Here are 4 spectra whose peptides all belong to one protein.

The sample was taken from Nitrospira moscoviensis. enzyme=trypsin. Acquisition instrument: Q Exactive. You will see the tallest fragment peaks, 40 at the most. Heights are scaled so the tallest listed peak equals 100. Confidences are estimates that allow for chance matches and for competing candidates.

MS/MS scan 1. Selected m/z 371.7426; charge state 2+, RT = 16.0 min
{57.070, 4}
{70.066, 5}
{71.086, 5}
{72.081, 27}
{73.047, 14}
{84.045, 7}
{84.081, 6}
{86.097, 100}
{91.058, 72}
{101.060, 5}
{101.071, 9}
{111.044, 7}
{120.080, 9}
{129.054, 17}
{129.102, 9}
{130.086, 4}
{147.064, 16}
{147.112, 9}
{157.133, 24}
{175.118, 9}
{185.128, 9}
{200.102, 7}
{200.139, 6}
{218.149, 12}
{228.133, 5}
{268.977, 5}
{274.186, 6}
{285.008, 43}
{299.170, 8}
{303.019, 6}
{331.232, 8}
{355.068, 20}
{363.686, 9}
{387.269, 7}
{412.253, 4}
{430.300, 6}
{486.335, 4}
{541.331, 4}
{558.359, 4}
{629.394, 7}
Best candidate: LAQVLAK
Certainty: 0.99
Identified fragments: 72.081 -> immonium V, 84.045 -> immonium Q-NH3, 84.081 -> immonium K-NH3, 86.097 -> immonium L/I, 101.071 -> immonium Q, 129.102 -> y1-H2O, 130.086 -> y1-NH3, 147.112 -> y1, 157.133 -> a2, 185.128 -> b2, 200.102 -> int. AQ, 200.139 -> y2-H2O, 218.149 -> y2, 228.133 -> int. QV, 299.170 -> int. AQV, 331.232 -> y3, 412.253 -> b4, 430.300 -> y4, 541.331 -> y5-NH3, 558.359 -> y5, 629.394 -> y6

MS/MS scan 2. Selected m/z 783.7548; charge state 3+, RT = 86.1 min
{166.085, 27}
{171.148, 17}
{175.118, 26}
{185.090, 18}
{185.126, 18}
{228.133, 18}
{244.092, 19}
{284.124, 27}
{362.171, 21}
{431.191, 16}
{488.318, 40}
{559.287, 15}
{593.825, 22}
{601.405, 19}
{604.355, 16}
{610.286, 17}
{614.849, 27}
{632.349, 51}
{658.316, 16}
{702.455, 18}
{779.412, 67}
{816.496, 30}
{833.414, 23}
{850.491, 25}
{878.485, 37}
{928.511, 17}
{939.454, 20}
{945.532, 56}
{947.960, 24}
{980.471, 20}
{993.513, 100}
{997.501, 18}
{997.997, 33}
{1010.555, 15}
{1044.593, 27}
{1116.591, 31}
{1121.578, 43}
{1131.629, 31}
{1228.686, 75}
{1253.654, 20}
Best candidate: RFQTVFVDQPSVENTISILR
Certainty: 0.99
Identified fragments: 175.118 -> y1, 185.090 -> int. PS, 244.092 -> int. DQ, 362.171 -> int. FVD, 488.318 -> y4, 601.405 -> y5, 604.355 -> a5, 614.849 -> y11^2+, 632.349 -> b5, 702.455 -> y6, 779.412 -> b6, 816.496 -> y7, 850.491 -> a7, 878.485 -> b7, 928.511 -> y8-NH3, 945.532 -> y8, 993.513 -> b8, 1044.593 -> y9, 1121.578 -> b9, 1131.629 -> y10, 1228.686 -> y11

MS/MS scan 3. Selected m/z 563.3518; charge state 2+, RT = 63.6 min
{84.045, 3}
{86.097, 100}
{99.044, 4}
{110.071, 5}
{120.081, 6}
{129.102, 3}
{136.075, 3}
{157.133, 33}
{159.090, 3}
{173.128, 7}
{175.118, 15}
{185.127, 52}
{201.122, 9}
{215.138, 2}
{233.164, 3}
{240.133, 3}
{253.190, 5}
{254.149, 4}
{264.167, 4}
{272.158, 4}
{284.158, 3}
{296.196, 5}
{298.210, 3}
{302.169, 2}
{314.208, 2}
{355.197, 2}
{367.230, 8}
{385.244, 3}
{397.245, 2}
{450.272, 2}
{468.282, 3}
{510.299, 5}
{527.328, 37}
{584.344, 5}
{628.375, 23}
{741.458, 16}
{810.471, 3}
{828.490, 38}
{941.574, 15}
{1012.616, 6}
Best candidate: IALSLTPAALR
Certainty: 0.99
Identified fragments: 86.097 -> immonium L/I, 157.133 -> a2, 173.128 -> int. LS-CO, 175.118 -> y1, 185.127 -> b2, 201.122 -> int. LS, 215.138 -> int. LT, 240.133 -> int. PAA, 254.149 -> int. ALS-H2O, 264.167 -> y5^2+, 272.158 -> int. ALS, 284.158 -> int. SLT-H2O, 296.196 -> int. LSL-H2O, 298.210 -> b3, 302.169 -> int. SLT, 314.208 -> int. LSL, 367.230 -> b4-H2O, 385.244 -> b4, 510.299 -> y5-NH3, 527.328 -> y5, 628.375 -> y6, 741.458 -> y7, 828.490 -> y8, 941.574 -> y9, 1012.616 -> y10

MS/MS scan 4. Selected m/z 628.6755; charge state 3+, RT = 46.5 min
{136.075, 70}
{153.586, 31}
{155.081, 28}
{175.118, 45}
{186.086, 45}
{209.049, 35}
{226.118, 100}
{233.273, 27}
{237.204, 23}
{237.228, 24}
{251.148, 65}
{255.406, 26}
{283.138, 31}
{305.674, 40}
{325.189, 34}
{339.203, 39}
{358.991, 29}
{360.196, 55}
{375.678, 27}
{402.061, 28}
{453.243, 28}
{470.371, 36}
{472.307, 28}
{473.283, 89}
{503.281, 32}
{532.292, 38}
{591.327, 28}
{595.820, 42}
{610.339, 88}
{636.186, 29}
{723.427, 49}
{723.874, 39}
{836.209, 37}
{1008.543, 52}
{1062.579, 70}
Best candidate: LPQVQGAGAGPGQIHIANR
Certainty: 0.99
Identified fragments: 175.118 -> y1, 186.086 -> int. GAG, 226.118 -> int. AGP, 283.138 -> int. PGQ, 305.674 -> y5^2+, 339.203 -> b3, 360.196 -> y3, 453.243 -> int. PQVQ, 473.283 -> y4, 503.281 -> y9^2+, 595.820 -> y12^2+, 610.339 -> y5, 723.427 -> y6, 723.874 -> y15^2+, 1062.579 -> y10

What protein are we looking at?
Chaperone protein ClpB (clpB, A0A0K2GCG7).

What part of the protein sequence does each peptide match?
LPQVQGAGAGPGQIHIANR (71-89), LAQVLAK (90-96), RFQTVFVDQPSVENTISILR (331-350), IALSLTPAALR (795-805).

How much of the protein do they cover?
7% of the protein: 57 of 865 residues.